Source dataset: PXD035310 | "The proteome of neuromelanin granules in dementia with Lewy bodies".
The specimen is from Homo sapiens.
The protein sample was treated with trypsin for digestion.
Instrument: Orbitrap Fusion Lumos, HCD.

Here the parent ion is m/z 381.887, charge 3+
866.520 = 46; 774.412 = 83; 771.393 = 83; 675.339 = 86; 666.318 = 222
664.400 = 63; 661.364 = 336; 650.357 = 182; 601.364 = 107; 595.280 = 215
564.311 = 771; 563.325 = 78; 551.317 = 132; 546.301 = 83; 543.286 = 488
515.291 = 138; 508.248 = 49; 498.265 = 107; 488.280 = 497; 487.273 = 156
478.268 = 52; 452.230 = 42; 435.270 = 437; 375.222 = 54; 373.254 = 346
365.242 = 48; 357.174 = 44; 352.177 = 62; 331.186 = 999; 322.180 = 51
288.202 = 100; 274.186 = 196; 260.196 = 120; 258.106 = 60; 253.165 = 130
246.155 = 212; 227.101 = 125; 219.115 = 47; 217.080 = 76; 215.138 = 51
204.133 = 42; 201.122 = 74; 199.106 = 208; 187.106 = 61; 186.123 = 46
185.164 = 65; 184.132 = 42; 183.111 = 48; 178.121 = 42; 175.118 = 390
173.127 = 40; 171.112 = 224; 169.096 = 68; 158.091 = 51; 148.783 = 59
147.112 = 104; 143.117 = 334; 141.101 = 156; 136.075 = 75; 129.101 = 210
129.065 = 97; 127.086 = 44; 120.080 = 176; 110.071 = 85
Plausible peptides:
  (+57.02)-LRSELDVVR (prob. 75%)
  LRSE(+57.02)LDVVR (prob. 5%)
Same sequence; the site is what is uncertain.
Source protein: TOM1-like protein 2 (TOM1L2, Q6ZVM7) | Protein positions: 224-232 | Observed mass: 1142.639 Da
Peak identities for the first candidate:
y1 175.118
y2 274.186
y3 373.254
y4 488.280
y5 601.364
y8++ 487.273
b1 171.112
b4 543.286
b6 771.393
y1-NH3 158.091
y8-H2O++ 478.268
a1 143.117
a4 515.291